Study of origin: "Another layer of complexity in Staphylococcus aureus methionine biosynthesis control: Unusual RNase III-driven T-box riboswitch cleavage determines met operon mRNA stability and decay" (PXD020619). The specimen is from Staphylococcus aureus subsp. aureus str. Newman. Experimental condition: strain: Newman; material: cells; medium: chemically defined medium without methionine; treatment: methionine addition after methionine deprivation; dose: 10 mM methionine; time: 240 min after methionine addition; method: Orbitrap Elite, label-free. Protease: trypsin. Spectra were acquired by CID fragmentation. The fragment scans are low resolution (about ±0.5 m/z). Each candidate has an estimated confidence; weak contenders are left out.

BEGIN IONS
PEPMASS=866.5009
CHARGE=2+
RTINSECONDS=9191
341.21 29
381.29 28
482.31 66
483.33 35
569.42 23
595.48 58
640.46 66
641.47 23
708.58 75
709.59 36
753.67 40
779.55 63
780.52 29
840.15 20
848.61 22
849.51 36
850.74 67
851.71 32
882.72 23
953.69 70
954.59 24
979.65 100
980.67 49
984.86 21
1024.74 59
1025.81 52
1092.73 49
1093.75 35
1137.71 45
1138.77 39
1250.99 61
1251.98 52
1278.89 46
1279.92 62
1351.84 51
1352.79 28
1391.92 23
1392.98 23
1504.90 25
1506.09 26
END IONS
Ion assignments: 381.29 y3 +AYK; 482.31 y4 +T; 595.48 y5 +I; 708.58 y6 +L; 779.55 y7 +A; 850.74 y8 +A; 979.65 y9 +E; 1092.73 y10 +I; 1278.89 y12 +DA; 1391.92 y13 +I; 1504.90 y14 +L; 341.21 b3 +(cam)-AVL; 569.42 b5 +ID; 640.46 b6 +A; 753.67 b7 +I; 882.72 b8 +E; 953.69 b9 +A; 1024.74 b10 +A; 1137.71 b11 +L; 1250.99 b12 +I; 1351.84 b13 +T; 641.47 b6 iso1; 709.59 y6 iso1; 780.52 y7 iso1; 851.71 y8 iso1; 954.59 b9 iso1; 980.67 y9 iso1; 1093.75 y10 iso1; 1138.77 b11 iso1; 1251.98 b12 iso1; 1352.79 b13 iso1; 1392.98 y13 iso1; 1506.09 y14 iso1
Call: (cam)-AVLIDAIEAALITAYK - 75%